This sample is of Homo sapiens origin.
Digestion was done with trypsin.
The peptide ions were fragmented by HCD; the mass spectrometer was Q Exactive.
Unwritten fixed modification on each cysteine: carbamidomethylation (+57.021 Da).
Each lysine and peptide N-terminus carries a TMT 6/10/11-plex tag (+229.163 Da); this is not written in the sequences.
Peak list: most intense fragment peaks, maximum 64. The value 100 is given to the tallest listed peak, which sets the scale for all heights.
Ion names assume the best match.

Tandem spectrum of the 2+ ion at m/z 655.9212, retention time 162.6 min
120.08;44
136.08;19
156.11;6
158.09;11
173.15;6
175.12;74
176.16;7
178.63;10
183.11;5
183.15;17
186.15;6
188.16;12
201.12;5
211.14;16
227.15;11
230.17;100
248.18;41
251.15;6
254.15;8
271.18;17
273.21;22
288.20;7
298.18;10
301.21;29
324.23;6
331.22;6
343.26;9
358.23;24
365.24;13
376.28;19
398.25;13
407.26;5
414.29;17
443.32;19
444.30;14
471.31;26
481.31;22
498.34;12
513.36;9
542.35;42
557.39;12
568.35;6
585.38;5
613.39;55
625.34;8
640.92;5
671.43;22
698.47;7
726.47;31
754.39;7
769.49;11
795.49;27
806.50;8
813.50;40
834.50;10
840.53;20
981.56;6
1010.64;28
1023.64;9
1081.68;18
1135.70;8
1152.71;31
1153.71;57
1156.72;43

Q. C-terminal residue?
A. Arginine, written R.

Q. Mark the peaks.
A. 175.12 (y1), 288.20 (y2), 498.34 (y4), 585.38 (y5), 769.49 (y7), 840.53 (y8), 1010.64 (y10), 301.21 (b1), 358.23 (b2), 471.31 (b3), 542.35 (b4), 613.39 (b5), 726.47 (b6), 813.50 (b7), 1023.64 (b9), 158.09 (y1-NH3), 271.18 (y2-NH3), 481.31 (y4-NH3), 568.35 (y5-NH3), 795.49 (b7-H2O), 273.21 (a1), 443.32 (a3), 183.11 (int. LS-H2O), 183.15 (int. PL-CO), 201.12 (int. LS), 211.14 (int. PL), 298.18 (int. LSP), 324.23 (int. PLL), 230.17 (whole tag)

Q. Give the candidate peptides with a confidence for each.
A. AGLAALSPLLR [very high, 99%]

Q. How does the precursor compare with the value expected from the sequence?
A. With a calculated m/z of 655.9215, the error comes to -0.5 ppm.

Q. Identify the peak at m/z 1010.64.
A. The peak at m/z 1010.64 comes from y10, that is, the last 10 residues (GLAALSPLLR), charge 1+.

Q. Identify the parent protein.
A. Isoform 3 of 4-trimethylaminobutyraldehyde dehydrogenase (ALDH9A1, P49189-3), residues 5 to 15.